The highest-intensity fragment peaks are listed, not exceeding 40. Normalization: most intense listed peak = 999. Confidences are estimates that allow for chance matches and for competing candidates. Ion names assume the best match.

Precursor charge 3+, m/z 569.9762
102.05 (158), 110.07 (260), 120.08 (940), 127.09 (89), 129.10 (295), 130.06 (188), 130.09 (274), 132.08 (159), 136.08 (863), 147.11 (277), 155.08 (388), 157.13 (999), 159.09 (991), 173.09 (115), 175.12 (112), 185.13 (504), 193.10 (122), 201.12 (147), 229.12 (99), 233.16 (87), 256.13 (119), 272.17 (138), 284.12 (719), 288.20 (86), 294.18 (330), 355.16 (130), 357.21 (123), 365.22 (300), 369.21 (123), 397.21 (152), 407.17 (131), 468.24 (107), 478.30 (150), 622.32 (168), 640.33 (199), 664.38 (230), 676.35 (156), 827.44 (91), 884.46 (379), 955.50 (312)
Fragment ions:
102.05 → Imm-E
120.08 → Imm-F
127.09 → PG-CO internal
129.10 → y1-H2O
130.09 → y1-NH3
136.08 → Imm-Y
147.11 → y1
155.08 → PG internal
157.13 → a2
159.09 → Imm-W
173.09 → AT internal
185.13 → b2
256.13 → TPG internal
284.12 → PGE internal
294.18 → y2
357.21 → b4
365.22 → y3
397.21 → PGEI internal
407.17 → GYW internal
468.24 → PGEIA internal
478.30 → y4
622.32 → b7-H2O
640.33 → b7
664.38 → y5
676.35 → y12^2
827.44 → y6
884.46 → y7
955.50 → y8
Peptide call: AIATPGEIAGYWLAFK (0.99)
Calculated mass: 1706.9032 Da
Intensity explained: 85%
Bonds covered: 11 of 15
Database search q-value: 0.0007
Observed mass: 1706.907 Da
Order not shown by the fragments: A1-I2, A3-T4, P5-E7

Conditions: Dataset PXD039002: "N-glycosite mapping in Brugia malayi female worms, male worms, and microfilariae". This sample is of Brugia malayi origin. Sample details: material: microfilariae; time: microfilariae; treatment: PNGase F deglycosylation in 18O water; extract: total tryptic peptides (no enrichment). The enzyme used for digestion was trypsin. Instrument used: Q Exactive. Fragmentation used: HCD.